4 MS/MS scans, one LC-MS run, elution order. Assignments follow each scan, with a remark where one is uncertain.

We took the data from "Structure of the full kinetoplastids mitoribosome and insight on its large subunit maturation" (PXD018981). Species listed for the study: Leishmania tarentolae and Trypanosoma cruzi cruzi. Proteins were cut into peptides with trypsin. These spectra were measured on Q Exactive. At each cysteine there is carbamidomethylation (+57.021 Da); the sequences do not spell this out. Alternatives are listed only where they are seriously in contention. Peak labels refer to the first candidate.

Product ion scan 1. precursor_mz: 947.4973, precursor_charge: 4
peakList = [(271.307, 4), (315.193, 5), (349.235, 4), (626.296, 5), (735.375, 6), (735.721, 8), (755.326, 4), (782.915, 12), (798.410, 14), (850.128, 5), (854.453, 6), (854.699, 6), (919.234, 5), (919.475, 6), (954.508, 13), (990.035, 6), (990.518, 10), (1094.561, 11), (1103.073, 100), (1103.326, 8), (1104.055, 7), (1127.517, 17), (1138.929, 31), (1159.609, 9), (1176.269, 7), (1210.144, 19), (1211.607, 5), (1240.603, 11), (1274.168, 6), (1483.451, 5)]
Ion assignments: {"internal-PHYEV": 626.296, "b12^2+": 735.375, "y18^3+": 735.721, "b13-H2O^2+": 782.915, "y28^4+": 854.453, "y28^4+ M+1": 854.699, "y15^2+": 954.508, "y16^2+": 990.035, "y18-NH3^2+": 1094.561, "y18^2+": 1103.073, "b9": 1127.517, "y28^3+": 1138.929, "y19^2+": 1159.609, "y20^2+": 1210.144, "b10": 1240.603, "y21^2+": 1274.168}
Putative IDs:
1. LMQPHYEVEIKTLPEAPLIREQQQQQQQQQK	0.90
PTMs: none
Molecular formula: C165H268N48O52S
Calculated mass: 3785.9523 Da
Cleavages seen: 8 of 30
From protein: Uncharacterized protein (ECC02_007868, A0A7J6XXK5)

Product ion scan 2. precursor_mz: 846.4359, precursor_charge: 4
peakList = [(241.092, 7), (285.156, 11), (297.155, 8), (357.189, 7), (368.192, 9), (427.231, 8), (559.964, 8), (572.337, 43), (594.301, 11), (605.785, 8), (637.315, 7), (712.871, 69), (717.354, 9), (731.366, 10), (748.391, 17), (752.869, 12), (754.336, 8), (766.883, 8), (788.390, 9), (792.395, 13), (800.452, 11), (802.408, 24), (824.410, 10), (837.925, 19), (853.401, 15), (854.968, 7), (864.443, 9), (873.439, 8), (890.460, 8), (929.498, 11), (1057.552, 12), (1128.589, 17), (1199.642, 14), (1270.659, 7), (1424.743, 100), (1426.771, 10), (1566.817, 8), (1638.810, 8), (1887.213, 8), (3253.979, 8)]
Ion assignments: {"b4": 285.156, "internal-AAPG": 297.155, "internal-PGAAA": 368.192, "y5": 572.337, "b9-H2O": 594.301, "y14^2+": 712.871, "b18^2+": 731.366, "y15^2+": 748.391, "b19^2+": 766.883, "y7": 800.452, "b20^2+": 802.408, "b21^2+": 837.925, "b22-H2O^2+": 864.443, "b22^2+": 873.439, "y19^2+": 890.460, "y8": 929.498, "y9": 1057.552, "y10": 1128.589, "y11": 1199.642, "y12": 1270.659, "y14": 1424.743, "y16": 1566.817}
Putative IDs:
1. GLGGGGGGVTMPAHAVAAAAAAAAAPGAAAQEEVPKAEK	0.90
PTMs: none
Molecular formula: C144H236N44O48S
Calculated mass: 3381.7099 Da
Cleavages seen: 16 of 38
From protein: Putative 60S ribosomal protein (C3747_344g27, A0A2V2V4E5)

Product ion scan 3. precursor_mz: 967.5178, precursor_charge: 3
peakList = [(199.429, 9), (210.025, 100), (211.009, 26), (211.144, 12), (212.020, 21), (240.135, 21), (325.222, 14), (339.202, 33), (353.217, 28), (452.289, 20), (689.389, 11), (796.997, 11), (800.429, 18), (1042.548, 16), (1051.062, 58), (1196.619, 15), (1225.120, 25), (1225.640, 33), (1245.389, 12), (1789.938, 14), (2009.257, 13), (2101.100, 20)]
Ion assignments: {"b2": 211.144, "internal-PAA": 240.135, "a4": 325.222, "internal-PAAV": 339.202, "b4": 353.217, "b5": 452.289, "b8": 800.429, "y19-NH3^2+": 1042.548, "y19^2+": 1051.062, "y21^2+": 1196.619, "y22^2+": 1225.120, "y16": 1789.938, "y19": 2101.100}
Putative IDs:
1. IPAAVGYQPTLAEDLGQLQERITSTTK	0.60

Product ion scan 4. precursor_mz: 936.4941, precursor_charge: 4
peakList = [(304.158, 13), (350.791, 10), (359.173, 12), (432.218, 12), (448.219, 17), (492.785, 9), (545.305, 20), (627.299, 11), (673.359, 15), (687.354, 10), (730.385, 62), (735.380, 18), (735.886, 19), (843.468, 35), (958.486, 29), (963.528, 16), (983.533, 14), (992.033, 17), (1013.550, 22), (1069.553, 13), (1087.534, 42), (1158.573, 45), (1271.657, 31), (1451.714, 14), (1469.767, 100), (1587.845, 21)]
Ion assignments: {"y2": 304.158, "b3-H2O": 359.173, "y3": 432.218, "b4": 448.219, "y4": 545.305, "internal-PTLAED": 627.299, "y5": 673.359, "y6": 730.385, "y13^2+": 735.380, "y13^2+ M+1": 735.886, "y7": 843.468, "y8": 958.486, "b19^2+": 963.528, "b20-NH3^2+": 983.533, "b20^2+": 992.033, "y20-H2O^2+": 1069.553, "y9": 1087.534, "y10": 1158.573, "y11": 1271.657, "y13": 1469.767, "b15": 1587.845}
Putative IDs:
1. FTQANSEVSALLGRIPAAVGYQPTLAEDLGQLQER	0.90
PTMs: none
Molecular formula: C164H264N46O54
Calculated mass: 3741.9326 Da
Cleavages seen: 15 of 34